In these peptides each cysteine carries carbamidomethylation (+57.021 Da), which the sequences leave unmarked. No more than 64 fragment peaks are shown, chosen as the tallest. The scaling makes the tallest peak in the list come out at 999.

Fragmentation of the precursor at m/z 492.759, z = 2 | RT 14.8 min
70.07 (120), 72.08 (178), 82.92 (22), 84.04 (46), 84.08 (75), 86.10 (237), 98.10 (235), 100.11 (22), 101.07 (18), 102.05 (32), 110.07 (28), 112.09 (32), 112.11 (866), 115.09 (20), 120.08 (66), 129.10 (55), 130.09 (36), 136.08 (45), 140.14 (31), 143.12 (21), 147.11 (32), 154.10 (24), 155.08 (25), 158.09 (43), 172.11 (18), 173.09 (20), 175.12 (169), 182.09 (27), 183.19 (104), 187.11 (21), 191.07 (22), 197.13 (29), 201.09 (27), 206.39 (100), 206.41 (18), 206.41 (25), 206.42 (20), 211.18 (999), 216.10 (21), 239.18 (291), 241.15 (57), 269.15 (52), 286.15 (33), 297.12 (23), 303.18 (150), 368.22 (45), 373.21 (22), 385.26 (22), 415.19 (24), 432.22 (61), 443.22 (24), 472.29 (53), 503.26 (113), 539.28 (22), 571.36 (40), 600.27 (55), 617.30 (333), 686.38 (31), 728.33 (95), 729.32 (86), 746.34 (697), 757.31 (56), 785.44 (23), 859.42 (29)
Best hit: [Delta:H(2)C(2)]-VLENAEGAR
Confidence in the match: 0.85
Calculated monoisotopic mass: 983.5036 Da
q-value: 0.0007
Protein match: Stress-70 protein, mitochondrial (Hspa9, P38647)
Residues: 77-85
Organism: Mus musculus
Observed mass: 983.503 Da
Residues whose order the peaks leave open: G7-A8
Assignments:
211.18: a2
746.34: y7
617.30: y6
239.18: b2
86.10: L/I immonium
98.10: a1
72.08: V immonium
175.12: y1
303.18: y3
503.26: y5
728.33: y7-H2O
729.32: y7-NH3
432.22: y4
600.27: y6-NH3
84.04: E-H2O immonium
368.22: b3
158.09: y1-NH3
286.15: y3-NH3
102.05: E immonium
112.09: R-NH3 immonium
859.42: y8
201.09: internal AE
415.19: y4-NH3
173.09: internal AE-CO

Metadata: The sample derives from Mus musculus. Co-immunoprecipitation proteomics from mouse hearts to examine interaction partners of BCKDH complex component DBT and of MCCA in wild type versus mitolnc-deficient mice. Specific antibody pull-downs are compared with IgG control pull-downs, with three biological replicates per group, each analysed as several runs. Recorded for this sample: genotype: wild type; treatment: IgG control pull-down. Proteins were cut into peptides with trypsin. Fragment spectra were generated by HCD and measured on Q Exactive.